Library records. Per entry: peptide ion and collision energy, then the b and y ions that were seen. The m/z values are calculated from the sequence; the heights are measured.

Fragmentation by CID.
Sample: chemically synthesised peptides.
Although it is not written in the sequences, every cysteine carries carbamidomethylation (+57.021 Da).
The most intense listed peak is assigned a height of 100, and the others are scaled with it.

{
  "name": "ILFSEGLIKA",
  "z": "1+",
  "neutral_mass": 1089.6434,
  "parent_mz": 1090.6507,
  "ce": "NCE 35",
  "data": {"331.234": [1, "y3"],"374.244": [2, "b3"],"444.318": [4, "y4"],"501.340": [32, "y5"],"590.318": [3, "b5"],"630.382": [12, "y6"],"647.340": [60, "b6"],"717.414": [24, "y7"],"760.424": [100, "b7"],"864.483": [21, "y8"],"873.508": [57, "b8"],"977.567": [6, "y9"],"1001.603": [9, "b9"]}
}

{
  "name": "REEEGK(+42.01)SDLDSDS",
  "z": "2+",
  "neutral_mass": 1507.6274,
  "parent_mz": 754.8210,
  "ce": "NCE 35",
  "data": {"221.077": [2, "y2"],"286.151": [3, "b2"],"308.109": [4, "y3"],"415.194": [10, "b3"],"423.136": [15, "y4"],"487.215": [3, "b8^2"],"536.220": [10, "y5"],"544.236": [28, "b4"],"601.258": [25, "b5"],"612.249": [1, "y11^2"],"644.786": [32, "b11^2"],"651.247": [15, "y6"],"702.300": [100, "b12^2"],"738.279": [54, "y7"],"771.363": [87, "b6"],"858.395": [35, "b7"],"908.384": [3, "y8"],"965.406": [15, "y9"],"973.422": [25, "b8"],"1086.506": [70, "b9"],"1094.448": [9, "y10"],"1201.533": [43, "b10"],"1223.491": [1, "y11"],"1288.565": [15, "b11"]}
}

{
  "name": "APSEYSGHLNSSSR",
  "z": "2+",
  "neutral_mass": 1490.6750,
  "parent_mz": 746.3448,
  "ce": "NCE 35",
  "data": {"256.129": [1, "b3"],"262.151": [3, "y2"],"349.183": [8, "y3"],"385.172": [9, "b4"],"400.704": [4, "y7^2"],"429.215": [1, "y8^2"],"436.215": [21, "y4"],"472.731": [5, "y9^2"],"548.235": [8, "b5"],"550.258": [47, "y5"],"554.263": [18, "y10^2"],"572.257": [1, "b11^2"],"615.773": [3, "b12^2"],"618.784": [28, "y11^2"],"635.267": [8, "b6"],"659.289": [3, "b13^2"],"662.300": [67, "y12^2"],"663.342": [54, "y6"],"692.289": [8, "b7"],"710.826": [95, "y13^2"],"800.401": [38, "y7"],"829.348": [25, "b8"],"857.422": [62, "y8"],"942.432": [30, "b9"],"944.454": [100, "y9"],"1056.474": [14, "b10"],"1107.518": [50, "y10"],"1143.506": [5, "b11"],"1230.539": [3, "b12"],"1236.560": [18, "y11"],"1317.571": [4, "b13"],"1323.592": [24, "y12"]}
}

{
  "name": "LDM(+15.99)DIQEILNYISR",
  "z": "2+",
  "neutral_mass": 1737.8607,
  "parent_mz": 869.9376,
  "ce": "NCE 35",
  "data": {"262.151": [11, "y2"],"375.235": [23, "y3"],"376.154": [6, "b3"],"439.758": [6, "y7^2"],"491.181": [26, "b4"],"504.280": [10, "y8^2"],"538.298": [45, "y4"],"568.309": [6, "y9^2"],"604.265": [30, "b5"],"624.851": [8, "y10^2"],"652.341": [89, "y5"],"682.364": [4, "y11^2"],"732.323": [33, "b6"],"755.882": [46, "y12^2"],"765.425": [99, "y6"],"813.396": [61, "y13^2"],"861.366": [100, "b7"],"878.509": [51, "y7"],"974.450": [66, "b8"],"1007.552": [66, "y8"],"1087.534": [45, "b9"],"1135.611": [86, "y9"],"1201.577": [22, "b10"],"1248.695": [7, "y10"],"1363.722": [15, "y11"],"1364.640": [42, "b11"],"1477.724": [31, "b12"],"1510.757": [3, "y12"],"1564.756": [17, "b13"],"1625.784": [1, "y13"]}
}

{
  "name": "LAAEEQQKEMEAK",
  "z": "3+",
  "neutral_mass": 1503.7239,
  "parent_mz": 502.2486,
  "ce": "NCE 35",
  "data": {"185.128": [18, "b2"],"218.150": [8, "y2"],"256.166": [2, "b3"],"514.251": [2, "b5"],"560.769": [8, "y9^2"],"607.276": [2, "y5"],"625.290": [16, "y10^2"],"644.298": [10, "b11^2"],"660.809": [100, "y11^2"],"696.327": [55, "y12^2"]}
}

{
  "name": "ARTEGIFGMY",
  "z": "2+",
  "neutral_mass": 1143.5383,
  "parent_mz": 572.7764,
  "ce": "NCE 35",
  "data": {"182.081": [32, "y1"],"228.146": [2, "b2"],"313.122": [14, "y2"],"329.193": [4, "b3"],"370.143": [17, "y3"],"388.208": [2, "b7^2"],"416.719": [8, "b8^2"],"458.236": [37, "b4"],"482.239": [95, "b9^2"],"515.257": [3, "b5"],"517.212": [75, "y4"],"537.258": [2, "y9^2"],"628.341": [81, "b6"],"630.296": [3, "y5"],"687.317": [4, "y6"],"775.410": [44, "b7"],"816.360": [6, "y7"],"832.431": [29, "b8"],"917.407": [4, "y8"],"963.472": [100, "b9"]}
}